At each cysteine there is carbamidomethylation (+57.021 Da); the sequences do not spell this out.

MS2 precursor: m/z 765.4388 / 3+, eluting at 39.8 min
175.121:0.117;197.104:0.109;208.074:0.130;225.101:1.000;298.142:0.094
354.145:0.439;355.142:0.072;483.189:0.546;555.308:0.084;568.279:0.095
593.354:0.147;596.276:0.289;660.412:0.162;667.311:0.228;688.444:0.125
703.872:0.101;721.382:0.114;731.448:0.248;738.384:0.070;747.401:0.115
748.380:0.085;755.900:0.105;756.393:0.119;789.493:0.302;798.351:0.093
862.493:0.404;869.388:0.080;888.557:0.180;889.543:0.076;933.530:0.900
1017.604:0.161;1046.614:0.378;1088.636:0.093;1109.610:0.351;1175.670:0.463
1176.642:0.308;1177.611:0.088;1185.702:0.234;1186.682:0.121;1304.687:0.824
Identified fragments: 175.121 y1 +R, 688.444 y6, 789.493 y7 +T, 888.557 y8 +V, 1017.604 y9 +E, 1088.636 y10 +A, 1185.702 y11 +P, 593.354 y11 2+, 1109.610 b10, 555.308 b10 2+, 703.872 b13 2+ +PAE
Proposed peptide: ELKREPAVGEPAEVTTTVLVR [0.90]
PTMs: none; Chemical formula: C100H172N28O33; Theoretical neutral mass: 2293.2642 Da; Precursor error: +13.2 ppm; Explained intensity: 20%; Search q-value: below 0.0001; Source protein: Intercellular adhesion molecule 1 (ICAM1, P05362); Residues: 156-176

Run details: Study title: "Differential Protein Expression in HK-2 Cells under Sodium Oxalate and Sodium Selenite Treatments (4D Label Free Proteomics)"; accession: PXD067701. The sample analysed here came from Homo sapiens. Sample conditions: strain: HK-2; material: cells. The enzyme used for digestion was trypsin. Fragmentation by HCD; spectra measured on Q Exactive.